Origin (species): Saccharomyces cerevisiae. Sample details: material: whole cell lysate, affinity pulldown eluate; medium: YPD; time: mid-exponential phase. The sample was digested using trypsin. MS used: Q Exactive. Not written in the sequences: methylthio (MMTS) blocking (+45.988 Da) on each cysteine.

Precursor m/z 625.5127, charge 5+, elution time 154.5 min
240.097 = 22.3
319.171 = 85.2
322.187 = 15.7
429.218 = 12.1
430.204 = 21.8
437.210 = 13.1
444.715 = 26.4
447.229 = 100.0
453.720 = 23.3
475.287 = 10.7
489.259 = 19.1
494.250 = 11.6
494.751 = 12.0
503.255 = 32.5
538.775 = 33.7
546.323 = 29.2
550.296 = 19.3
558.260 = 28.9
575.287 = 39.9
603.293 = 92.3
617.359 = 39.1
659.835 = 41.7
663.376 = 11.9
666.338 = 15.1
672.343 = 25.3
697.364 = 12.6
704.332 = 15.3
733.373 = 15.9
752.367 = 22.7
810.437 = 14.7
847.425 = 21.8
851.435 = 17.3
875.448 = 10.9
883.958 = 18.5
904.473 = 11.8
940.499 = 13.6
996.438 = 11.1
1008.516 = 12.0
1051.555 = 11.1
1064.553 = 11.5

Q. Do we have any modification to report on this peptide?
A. Reportable modification: yes; oxidation on M6.

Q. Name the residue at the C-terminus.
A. Arginine [R].

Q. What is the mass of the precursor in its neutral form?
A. 3122.527 Da. Working: subtract the proton mass 1.00728 from the m/z, then multiply by 5.

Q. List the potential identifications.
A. HRHLNM(+15.99)TVAELFLDIHAIYEEQQGSR
Certainty: firm
Other contenders: n/a

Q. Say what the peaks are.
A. y(4) (447.23); b(10)^2+ (603.29); y(3) (319.17); b(11)^2+ (659.84); y(5) (575.29); b(9)^2+ (538.78); b(8)^2+ (503.26); y(5)-17 (558.26); b(7)-18^2+ (444.72); b(17)^3+ (672.34); b(7)^2+ (453.72); b(14)^2+ (847.43); y(4)-17 (430.20); b(12)^2+ (733.37); int. IHA (322.19); y(6) (704.33); int. DIHA (437.21); y(4)-18 (429.22); b(8)-18^2+ isotope (494.75); b(8)-18^2+ (494.25); b(18)^2+ (1064.55); y(8) (996.44)